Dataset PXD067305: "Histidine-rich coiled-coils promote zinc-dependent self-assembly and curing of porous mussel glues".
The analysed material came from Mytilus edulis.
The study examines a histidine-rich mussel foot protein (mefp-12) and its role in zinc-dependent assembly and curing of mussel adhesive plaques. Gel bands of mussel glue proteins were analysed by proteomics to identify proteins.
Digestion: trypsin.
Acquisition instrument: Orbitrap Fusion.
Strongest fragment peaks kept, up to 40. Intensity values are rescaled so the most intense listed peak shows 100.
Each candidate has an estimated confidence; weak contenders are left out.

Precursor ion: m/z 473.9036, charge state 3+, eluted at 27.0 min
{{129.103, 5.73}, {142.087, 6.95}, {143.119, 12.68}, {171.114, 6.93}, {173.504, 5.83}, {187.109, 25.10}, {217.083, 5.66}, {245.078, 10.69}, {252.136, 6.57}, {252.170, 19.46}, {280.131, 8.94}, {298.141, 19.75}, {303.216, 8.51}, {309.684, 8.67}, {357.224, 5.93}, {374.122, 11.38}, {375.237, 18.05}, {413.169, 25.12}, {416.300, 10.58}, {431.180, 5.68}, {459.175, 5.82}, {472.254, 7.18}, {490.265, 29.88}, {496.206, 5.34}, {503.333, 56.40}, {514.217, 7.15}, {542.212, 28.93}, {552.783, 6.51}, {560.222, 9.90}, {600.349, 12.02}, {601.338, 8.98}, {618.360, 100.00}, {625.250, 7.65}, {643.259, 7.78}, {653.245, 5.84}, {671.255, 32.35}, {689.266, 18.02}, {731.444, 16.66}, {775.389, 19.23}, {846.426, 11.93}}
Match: EK[Carboxymethyl]DEEIDSIRK
Probability correct: 75%
Alternative assignments: none in contention
Measured neutral mass: 1418.689 Da
Fragment ions: 303.216 [y2]; 416.300 [y3]; 503.333 [y4]; 252.170 [y4++]; 618.360 [y5]; 309.684 [y5++]; 731.444 [y6]; 552.783 [y9++]; 431.180 [b3]; 560.222 [b4]; 689.266 [b5]; 129.103 [y1-H2O]; 600.349 [y5-H2O]; 601.338 [y5-NH3]; 357.224 [y6-H2O++]; 298.141 [b2-H2O]; 413.169 [b3-H2O]; 542.212 [b4-H2O]; 671.255 [b5-H2O]; 217.083 [DE-CO internal]; 245.078 [DE internal]; 374.122 [DEE internal]; 472.254 [DSIR internal]